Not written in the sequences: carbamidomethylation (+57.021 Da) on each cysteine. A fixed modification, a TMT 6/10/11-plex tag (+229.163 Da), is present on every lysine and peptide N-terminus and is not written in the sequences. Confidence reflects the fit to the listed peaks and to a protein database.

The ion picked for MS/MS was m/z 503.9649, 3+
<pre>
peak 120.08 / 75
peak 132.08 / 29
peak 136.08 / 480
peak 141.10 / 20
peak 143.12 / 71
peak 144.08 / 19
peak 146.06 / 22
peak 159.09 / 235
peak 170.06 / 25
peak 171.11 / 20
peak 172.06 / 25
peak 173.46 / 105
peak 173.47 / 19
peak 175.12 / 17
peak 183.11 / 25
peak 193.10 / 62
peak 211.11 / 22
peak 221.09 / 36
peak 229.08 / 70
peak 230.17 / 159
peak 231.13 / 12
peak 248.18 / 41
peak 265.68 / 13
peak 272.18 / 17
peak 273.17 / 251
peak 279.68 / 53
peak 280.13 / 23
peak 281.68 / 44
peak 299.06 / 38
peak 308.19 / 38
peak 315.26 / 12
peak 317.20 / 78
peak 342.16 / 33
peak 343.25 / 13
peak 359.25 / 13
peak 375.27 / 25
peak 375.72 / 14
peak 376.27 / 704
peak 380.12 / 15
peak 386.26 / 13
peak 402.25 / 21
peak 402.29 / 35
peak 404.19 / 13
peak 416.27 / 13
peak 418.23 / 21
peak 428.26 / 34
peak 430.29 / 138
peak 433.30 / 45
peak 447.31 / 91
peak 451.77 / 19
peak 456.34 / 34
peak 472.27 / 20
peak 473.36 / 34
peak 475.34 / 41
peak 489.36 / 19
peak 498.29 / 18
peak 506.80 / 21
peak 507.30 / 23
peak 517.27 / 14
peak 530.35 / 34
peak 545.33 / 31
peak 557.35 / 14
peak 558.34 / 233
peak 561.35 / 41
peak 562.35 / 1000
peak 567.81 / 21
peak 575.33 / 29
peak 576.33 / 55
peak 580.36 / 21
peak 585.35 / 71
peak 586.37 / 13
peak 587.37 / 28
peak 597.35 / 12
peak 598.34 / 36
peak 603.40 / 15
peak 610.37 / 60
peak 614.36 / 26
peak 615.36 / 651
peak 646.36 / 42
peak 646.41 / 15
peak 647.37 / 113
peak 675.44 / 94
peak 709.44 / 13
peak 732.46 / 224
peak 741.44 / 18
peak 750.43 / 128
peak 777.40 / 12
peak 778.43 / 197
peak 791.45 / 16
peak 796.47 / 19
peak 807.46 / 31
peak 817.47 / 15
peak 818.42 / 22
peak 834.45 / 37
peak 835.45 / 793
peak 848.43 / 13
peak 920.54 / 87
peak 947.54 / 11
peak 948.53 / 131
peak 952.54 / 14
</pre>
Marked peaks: y1+ +K 376.27, y2+ +W 562.35, y2++ 281.68, y3+ +L 675.44, y4+ +G 732.46, y6+ +GY 952.54, b1+ +S 317.20, b2+ +L 430.29, b3+ +Q 558.34, b4+ +G 615.36, b5+ +Y 778.43, b6+ +G 835.45, b7+ +L 948.53, y1-NH3+ 359.25, y2-NH3+ 545.33, y2-NH3++ 273.17, b4-NH3+ 598.34, b6-NH3+ 818.42, a2+ 402.29, a3+ 530.35, a4+ 587.37, a5+ 750.43, a6+ 807.46, a7+ 920.54, GL-CO internal 143.12, GL internal 171.11, GY-CO internal 193.10, GY internal 221.09, immonium Y 136.08, immonium W 159.09, tag ion 230.17
Peptide candidates:
* SLQGYGLWK (99%)
Chemical formula: C66[13C]8H114N14[15N]2O17
Calculated monoisotopic mass: 1508.8757 Da
Precursor mass error: -1.9 ppm
Share of listed intensity explained: 75%
Cleavages seen: 8 of 8
Source protein: Alpha-aminoadipate reductase (CTHT_0055440, G0SC05)
Organism: Chaetomium thermophilum

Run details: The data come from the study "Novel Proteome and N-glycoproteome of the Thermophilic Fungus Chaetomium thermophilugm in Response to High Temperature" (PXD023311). Sample: Thermochaetoides thermophila. Experimental condition: strain: CGMCC 3.17990; material: mycelium; medium: CCM medium; time: 3 days growth; temperature: 30, 50 and 55 °C mixed in one TMT set; fraction: 12. Proteolysis was carried out with trypsin. These are HCD spectra acquired on Q Exactive Plus.